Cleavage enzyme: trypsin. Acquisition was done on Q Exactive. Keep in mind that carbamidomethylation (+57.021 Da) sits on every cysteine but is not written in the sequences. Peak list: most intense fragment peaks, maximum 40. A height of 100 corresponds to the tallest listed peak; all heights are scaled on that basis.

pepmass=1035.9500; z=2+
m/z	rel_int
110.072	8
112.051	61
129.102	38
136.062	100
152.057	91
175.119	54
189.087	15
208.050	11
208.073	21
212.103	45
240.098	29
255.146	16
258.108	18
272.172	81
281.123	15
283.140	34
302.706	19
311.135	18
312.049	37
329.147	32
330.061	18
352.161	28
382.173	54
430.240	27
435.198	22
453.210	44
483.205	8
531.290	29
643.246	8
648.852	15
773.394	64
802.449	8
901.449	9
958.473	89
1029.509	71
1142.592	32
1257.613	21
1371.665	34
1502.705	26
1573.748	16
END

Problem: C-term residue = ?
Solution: Arginine, i.e. R.

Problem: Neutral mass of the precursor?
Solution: Mass (neutral) 2069.885 Da, computed as (m/z − 1.00728) × 2.

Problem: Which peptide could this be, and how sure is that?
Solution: TSS[Phospho]AAAMNDLAGQGGQTGTPR (0.95)

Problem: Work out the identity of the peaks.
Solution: y(1)+ = 175.119, y(2)+ = 272.172, y(4)+ = 430.240, y(5)+ = 531.290, y(8)+ = 773.394, y(9)+ = 901.449, y(10)+ = 958.473, y(11)+ = 1029.509, y(12)+ = 1142.592, y(13)+ = 1257.613, y(14)+ = 1371.665, y(15)+ = 1502.705, y(16)+ = 1573.748, b(2)+ = 189.087, y(2)-NH3+ = 255.146, b(3)-H3PO4+ = 258.108, b(4)-H3PO4+ = 329.147

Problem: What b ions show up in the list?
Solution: b2.

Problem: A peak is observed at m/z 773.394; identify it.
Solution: What appears at m/z 773.394 is y(8)+, namely the last 8 residues (GGQTGTPR), charge 1+.

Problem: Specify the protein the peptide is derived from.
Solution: Cell morphogenesis protein (NCU09740, Q7SEI5), residues 168 to 188.

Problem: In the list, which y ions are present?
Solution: y1, y2, y4, y5, y8, y9, y10, y11, y12, y13, y14, y15 and y16.